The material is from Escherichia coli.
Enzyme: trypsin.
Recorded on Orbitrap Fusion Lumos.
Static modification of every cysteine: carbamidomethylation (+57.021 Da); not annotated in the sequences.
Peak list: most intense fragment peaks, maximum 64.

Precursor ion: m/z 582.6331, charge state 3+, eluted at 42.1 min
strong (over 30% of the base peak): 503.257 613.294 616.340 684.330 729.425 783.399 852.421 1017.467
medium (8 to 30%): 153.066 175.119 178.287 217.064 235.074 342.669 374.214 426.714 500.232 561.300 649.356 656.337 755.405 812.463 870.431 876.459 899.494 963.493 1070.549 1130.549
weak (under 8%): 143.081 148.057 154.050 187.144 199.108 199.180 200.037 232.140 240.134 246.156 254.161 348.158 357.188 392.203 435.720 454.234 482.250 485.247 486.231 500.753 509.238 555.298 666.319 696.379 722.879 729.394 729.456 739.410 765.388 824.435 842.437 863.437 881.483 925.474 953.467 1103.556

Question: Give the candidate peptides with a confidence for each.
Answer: {"RPETEAVSM(+15.99)LLEQAR": 0.99}

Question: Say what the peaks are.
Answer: 175.119: y1 | 217.064: internal SM(+15.99)-H2O | 235.074: internal SM(+15.99) | 246.156: y2 | 254.161: b2 | 342.669: b6++ | 348.158: internal SM(+15.99)L | 357.188: y3-NH3 | 374.214: y3 | 392.203: b7++ | 426.714: b8-H2O++ | 435.720: b8++ | 482.250: y8++ | 485.247: y4-H2O | 486.231: y4-NH3 | 500.232: b9-H2O++ | 503.257: y4 | 509.238: b9++ | 561.300: prec-CH4SO+++ | 613.294: b5 | 616.340: y5 | 656.337: a6 | 666.319: b6-H2O | 684.330: b6 | 729.425: y6 | 755.405: a7 | 765.388: b7-H2O | 783.399: b7 | 812.463: y7-CH4SO | 842.437: a8 | 852.421: b8-H2O | 870.431: b8 | 876.459: y7 | 899.494: y8-CH4SO | 953.467: b9-CH4SO | 963.493: y8 | 1017.467: b9 | 1130.549: b10

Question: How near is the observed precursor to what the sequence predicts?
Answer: m/z (calc) = 582.6332; error = -0.2 ppm.

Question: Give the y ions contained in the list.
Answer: y1, y2, y3, y4, y5, y6, y7 and y8.

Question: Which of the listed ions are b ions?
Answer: b2, b5, b6, b7, b8, b9 and b10.

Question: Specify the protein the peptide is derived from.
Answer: Bifunctional protein PutA (putA, P09546), residues 101 to 115.